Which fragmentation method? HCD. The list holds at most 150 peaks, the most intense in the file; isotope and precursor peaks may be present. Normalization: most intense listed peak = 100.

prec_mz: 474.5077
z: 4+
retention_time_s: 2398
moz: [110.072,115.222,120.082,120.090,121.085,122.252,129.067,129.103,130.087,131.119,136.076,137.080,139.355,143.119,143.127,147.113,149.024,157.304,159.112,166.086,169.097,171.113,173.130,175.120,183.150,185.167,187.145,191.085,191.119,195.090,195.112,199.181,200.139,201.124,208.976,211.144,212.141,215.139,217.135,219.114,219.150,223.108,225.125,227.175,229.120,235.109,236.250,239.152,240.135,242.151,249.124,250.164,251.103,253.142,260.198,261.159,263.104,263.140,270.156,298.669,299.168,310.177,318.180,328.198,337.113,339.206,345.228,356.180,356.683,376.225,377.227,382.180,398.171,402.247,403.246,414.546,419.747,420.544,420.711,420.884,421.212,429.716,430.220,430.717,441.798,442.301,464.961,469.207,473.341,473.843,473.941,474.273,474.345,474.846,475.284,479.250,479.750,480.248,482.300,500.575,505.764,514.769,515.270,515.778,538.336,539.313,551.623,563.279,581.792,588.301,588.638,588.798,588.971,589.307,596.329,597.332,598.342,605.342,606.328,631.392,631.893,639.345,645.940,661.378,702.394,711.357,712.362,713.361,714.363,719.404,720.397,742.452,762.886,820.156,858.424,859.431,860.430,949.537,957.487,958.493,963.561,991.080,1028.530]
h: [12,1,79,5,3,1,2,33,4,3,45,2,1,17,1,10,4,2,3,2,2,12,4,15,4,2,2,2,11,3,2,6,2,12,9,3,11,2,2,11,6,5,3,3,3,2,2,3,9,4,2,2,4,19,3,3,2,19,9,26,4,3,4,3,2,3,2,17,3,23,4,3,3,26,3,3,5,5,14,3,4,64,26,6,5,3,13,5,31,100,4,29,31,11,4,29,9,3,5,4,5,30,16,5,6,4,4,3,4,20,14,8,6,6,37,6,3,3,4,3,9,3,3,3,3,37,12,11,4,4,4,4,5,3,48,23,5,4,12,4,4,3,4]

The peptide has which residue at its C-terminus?
The residue is arginine (R).

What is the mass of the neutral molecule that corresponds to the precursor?
Taking the proton mass 1.00728 off the m/z and then multiplying by 4 gives 1894.002 Da.

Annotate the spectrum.
ion	m/z
y_1 +R	175.12
y_3 +GI	345.23
y_4 +G	402.25
y_5 +H	539.31
y_5^2	270.16
y_6 +G	596.33
y_6^2	298.67
y_7 +D	711.36
y_7^2	356.18
y_8 +F	858.42
y_8^2	429.72
y_9 +V	957.49
y_9^2	479.25
y_10 +A	1028.53
y_10^2	514.77
y_11^2 +F	588.30
y_14^2 +VSY	762.89
b_2 +IT	215.14
b_6	720.40
y_3-NH3	328.20
y_8-H2O^2	420.71
y_10-H2O^2	505.76
b_6-H2O	702.39
a_2	187.15
internal AV-CO	143.12
internal AV	171.11
internal FA-CO	191.12
internal GH	195.09
internal FA	219.11
internal SY-CO	223.11
internal FD-CO	235.11
internal SY	251.10
internal FD	263.10
internal FAV	318.18
internal YFA	382.18
internal SYF	398.17
internal SYFA	469.21
immonium H	110.07
immonium F	120.08
immonium Y	136.08
immonium F isotope	121.09
immonium Y isotope	137.08
y_6^2 isotope	299.17
y_7^2 isotope	356.68
y_8-H2O^2 isotope	421.21
y_8^2 isotope	430.22
y_9^2 isotope	479.75
y_9^2 2nd isotope	480.25
y_10^2 isotope	515.27
y_11^2 isotope	588.80
y_6 isotope	597.33
y_7 isotope	712.36
y_7 2nd isotope	713.36
y_7 3rd isotope	714.36
y_8 isotope	859.43
y_8 2nd isotope	860.43
y_9 isotope	958.49

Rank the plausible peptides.
ITRVSYFAVFDGHGGIR
Match confidence: 99%

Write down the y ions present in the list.
y1, y3, y4, y5, y6, y7, y8, y9, y10, y11 and y14.

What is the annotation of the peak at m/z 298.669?
The peak at m/z 298.669 is the ion y_6^2, which here means the last 6 residues (GHGGIR), charge 2+.

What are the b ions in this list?
b2 and b6.